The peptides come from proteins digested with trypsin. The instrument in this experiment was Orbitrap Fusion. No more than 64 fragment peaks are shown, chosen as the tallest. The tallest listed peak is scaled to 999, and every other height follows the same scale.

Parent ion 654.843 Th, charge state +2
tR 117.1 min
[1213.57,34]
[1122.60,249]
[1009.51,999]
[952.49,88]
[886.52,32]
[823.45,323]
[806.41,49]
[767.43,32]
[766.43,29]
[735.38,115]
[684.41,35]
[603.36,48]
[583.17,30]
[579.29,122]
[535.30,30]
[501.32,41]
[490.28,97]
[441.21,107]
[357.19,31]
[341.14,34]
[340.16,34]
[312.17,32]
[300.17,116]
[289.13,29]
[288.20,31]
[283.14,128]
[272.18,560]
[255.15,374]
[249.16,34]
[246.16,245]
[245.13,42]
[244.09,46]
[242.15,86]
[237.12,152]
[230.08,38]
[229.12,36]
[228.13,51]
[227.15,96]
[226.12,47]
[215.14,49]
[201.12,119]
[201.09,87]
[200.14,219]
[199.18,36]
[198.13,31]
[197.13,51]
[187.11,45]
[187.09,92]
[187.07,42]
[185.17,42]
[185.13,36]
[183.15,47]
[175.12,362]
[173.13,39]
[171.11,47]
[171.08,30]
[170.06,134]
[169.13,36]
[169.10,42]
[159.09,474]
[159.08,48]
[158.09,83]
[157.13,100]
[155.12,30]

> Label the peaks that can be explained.
157.13: IA-CO internal, 158.09: y1-NH3+, 159.08: GE-CO internal, 159.09: imm(W), 171.11: LG internal, 175.12: y1+, 185.13: IA internal, 187.07: GE internal, 244.09: GEG internal, 245.13: IM internal, 272.18: a2+, 289.13: y2-NH3+, 300.17: b2+, 490.28: y4+, 603.36: y5+, 766.43: y6+, 806.41: y7-NH3+, 823.45: y7+, 952.49: y8+, 1009.51: y9+, 1122.60: y10+

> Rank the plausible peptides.
WLGEGYIAIMR, probability 0.99

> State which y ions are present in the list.
y1, y4, y5, y6, y7, y8, y9 and y10.

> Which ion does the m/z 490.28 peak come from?
Assignment for m/z 490.28: y4+, i.e. the last 4 residues (AIMR), charge 1+.

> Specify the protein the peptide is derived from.
ABC transporter, permease protein, HisMQ family (SPO1305, Q5LTV7, Ruegeria pomeroyi), residues 67 to 77.

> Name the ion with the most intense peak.
The ion y9+ accounts for m/z 1009.51: the last 9 residues (GEGYIAIMR), charge 1+.